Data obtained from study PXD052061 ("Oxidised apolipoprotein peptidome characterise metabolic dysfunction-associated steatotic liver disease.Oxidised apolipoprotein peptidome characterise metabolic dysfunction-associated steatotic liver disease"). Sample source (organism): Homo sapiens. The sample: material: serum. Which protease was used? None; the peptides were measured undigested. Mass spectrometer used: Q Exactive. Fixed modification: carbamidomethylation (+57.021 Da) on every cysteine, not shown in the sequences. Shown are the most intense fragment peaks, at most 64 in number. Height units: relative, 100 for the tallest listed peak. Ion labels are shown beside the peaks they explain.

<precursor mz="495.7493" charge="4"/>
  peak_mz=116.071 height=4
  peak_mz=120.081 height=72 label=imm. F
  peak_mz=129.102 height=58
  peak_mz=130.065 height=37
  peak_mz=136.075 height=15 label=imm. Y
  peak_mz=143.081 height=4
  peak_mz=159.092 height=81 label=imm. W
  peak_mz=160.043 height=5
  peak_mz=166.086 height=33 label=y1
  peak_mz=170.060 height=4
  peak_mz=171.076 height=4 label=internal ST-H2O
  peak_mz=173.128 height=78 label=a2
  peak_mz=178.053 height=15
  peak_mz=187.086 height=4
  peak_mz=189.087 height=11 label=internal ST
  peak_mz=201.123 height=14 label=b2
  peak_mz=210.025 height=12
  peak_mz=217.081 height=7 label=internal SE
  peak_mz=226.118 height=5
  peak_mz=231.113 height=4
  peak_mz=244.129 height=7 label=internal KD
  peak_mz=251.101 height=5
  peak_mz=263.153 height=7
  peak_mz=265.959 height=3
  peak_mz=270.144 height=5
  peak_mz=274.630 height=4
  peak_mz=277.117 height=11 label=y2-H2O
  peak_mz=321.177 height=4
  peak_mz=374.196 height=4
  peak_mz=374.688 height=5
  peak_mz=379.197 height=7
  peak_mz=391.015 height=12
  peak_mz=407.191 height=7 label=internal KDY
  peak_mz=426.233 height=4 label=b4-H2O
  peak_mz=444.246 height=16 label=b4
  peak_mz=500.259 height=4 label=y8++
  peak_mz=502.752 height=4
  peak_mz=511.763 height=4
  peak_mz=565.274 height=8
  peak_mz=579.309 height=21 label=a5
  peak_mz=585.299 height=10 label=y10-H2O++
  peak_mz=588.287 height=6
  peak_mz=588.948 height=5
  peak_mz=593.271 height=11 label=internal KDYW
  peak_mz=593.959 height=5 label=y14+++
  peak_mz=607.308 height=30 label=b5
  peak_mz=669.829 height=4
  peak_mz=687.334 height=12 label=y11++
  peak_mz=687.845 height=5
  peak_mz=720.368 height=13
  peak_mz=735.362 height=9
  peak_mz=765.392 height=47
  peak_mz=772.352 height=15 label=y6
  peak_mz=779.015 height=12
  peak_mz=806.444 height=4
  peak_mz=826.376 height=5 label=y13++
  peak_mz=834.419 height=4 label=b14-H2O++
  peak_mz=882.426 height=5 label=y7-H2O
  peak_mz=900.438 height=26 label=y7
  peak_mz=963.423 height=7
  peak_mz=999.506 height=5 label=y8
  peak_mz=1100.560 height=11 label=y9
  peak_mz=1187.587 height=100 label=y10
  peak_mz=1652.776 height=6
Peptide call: SLKDYWSTVKDKFSEF
Match confidence: 99%
Other candidates: -
PTMs: none; Elemental formula: C93H134N20O28; Precursor error: +0.2 ppm; Matched intensity: 65%; Observed mass: 1978.968 Da